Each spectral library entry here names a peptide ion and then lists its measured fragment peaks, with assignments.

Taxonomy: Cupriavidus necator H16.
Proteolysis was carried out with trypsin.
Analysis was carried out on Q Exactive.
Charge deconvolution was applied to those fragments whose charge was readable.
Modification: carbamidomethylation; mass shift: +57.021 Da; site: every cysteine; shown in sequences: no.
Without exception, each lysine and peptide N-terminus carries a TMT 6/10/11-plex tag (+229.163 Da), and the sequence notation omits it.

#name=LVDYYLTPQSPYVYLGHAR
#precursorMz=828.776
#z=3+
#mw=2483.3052
101.072 : 6 imm(Q)
110.072 : 12 imm(H)
115.088 : 20
120.082 : 12
136.077 : 89 imm(Y)
157.098 : 4
158.094 : 4 y1-NH3+
169.099 : 5
173.151 : 4
175.120 : 20 y1+
195.089 : 6 GH internal
198.125 : 11 PQ-CO internal
209.105 : 4 HA internal
215.140 : 5 LT internal
216.099 : 5 QS internal
226.120 : 41 PQ internal
230.172 : 34 intact tag
233.130 : 14 PY-CO internal
246.158 : 5 y2+
261.126 : 18 PY internal
285.158 : 4
295.142 : 6 PQS-H2O internal
296.126 : 6
298.142 : 5
313.153 : 30 PQS internal
315.261 : 9 a1+
329.241 : 5
343.257 : 22 b1+
348.158 : 6 SPY internal
360.194 : 9 PYV internal
366.191 : 5 y3-NH3+
376.278 : 10
401.217 : 6
423.212 : 4 y4-NH3+
440.239 : 18 y4+
442.325 : 16 b2+
523.258 : 4 PYVY internal
553.323 : 15 y5+
557.353 : 91 b3+
600.357 : 6
692.423 : 10 a4+
716.387 : 31 y6+
720.416 : 92 b4+
731.401 : 12
815.455 : 20 y7+
855.485 : 23 a5+
883.479 : 100 b5+
968.569 : 8 a6+
978.518 : 15 y8+
996.565 : 42 b6+
1028.527 : 4
1053.586 : 8
1058.545 : 7 y9-NH3+
1075.572 : 86 y9+
1079.602 : 14 b7-H2O+
1097.613 : 29 b7+
1144.583 : 5
1162.604 : 47 y10+
1273.644 : 6 y11-NH3+
1290.664 : 7 y11+
1352.675 : 5
1370.688 : 6 y12-NH3+
1387.717 : 44 y12+
1657.884 : 8
Estimated probability: 0.99

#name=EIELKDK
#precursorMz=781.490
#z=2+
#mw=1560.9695
101.072 : 1
104.054 : 1
110.072 : 2
112.088 : 1
120.082 : 3
136.076 : 2
147.114 : 1
155.127 : 4
156.124 : 4
158.093 : 1
173.150 : 5
175.120 : 4
186.154 : 3
230.171 : 25 intact tag
329.241 : 1
331.219 : 2 a1+
358.230 : 2
359.214 : 7 b1+
376.277 : 14 y1+
444.305 : 1 a2+
472.297 : 2 b2+
473.331 : 1
491.303 : 2 y2+
601.341 : 5 b3+
602.393 : 2 y6++
602.859 : 1
714.425 : 2 b4+
772.498 : 2
772.989 : 1 p-NH3++
848.561 : 2 y3+
961.648 : 4 y4+
1031.590 : 3
1071.683 : 3 b5+
1090.691 : 2 y5+
1186.711 : 14 b6+
1203.775 : 3 y6+
1204.747 : 1
1253.740 : 1
1332.817 : 3
1389.835 : 2
1389.847 : 4
1403.853 : 4
1406.861 : 43
1447.868 : 1
1561.983 : 100 p+
Estimated probability: 0.99

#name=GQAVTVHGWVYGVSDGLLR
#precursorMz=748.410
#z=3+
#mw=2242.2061
101.072 : 21 imm(Q)
104.054 : 18
110.072 : 100 imm(H)
120.082 : 39
136.076 : 14 imm(Y)
150.059 : 8
158.093 : 7 y1-NH3+
159.092 : 11 imm(W)
167.094 : 7 HG-CO internal
169.135 : 7
173.151 : 6
175.120 : 33 y1+
195.089 : 17 HG internal
212.104 : 7
214.156 : 31
217.135 : 5
230.171 : 44 intact tag
242.151 : 7
244.109 : 6 GW internal
248.141 : 9
260.087 : 5 SDG internal
276.136 : 6
338.184 : 24 TVH internal
358.230 : 9
376.277 : 31
381.168 : 5 HGW internal
415.252 : 8 b2+
457.299 : 6
458.311 : 42 y4+
473.330 : 8
486.289 : 19 b3+
585.358 : 25 b4+
605.346 : 8
668.395 : 27 b5-H2O+
676.386 : 6
686.405 : 61 b5+
714.381 : 5 b11++
730.394 : 46
746.387 : 18
757.480 : 8 a6+
763.416 : 24
767.464 : 17 b6-H2O+
785.474 : 41 b6+
814.415 : 16
816.461 : 17 y8+
827.451 : 6
876.502 : 7
894.540 : 6 a7+
922.535 : 28 b7+
945.456 : 7
963.451 : 5
974.516 : 5
979.523 : 39 y9+
979.556 : 69 b8+
1036.578 : 6
1078.591 : 22 y10+
1100.516 : 5
1137.640 : 25 a9+
1165.636 : 12 b9+
1227.768 : 21
1264.670 : 12 y11+
1264.705 : 7 b10+
1291.644 : 14
1321.692 : 29 y12+
Estimated probability: 0.99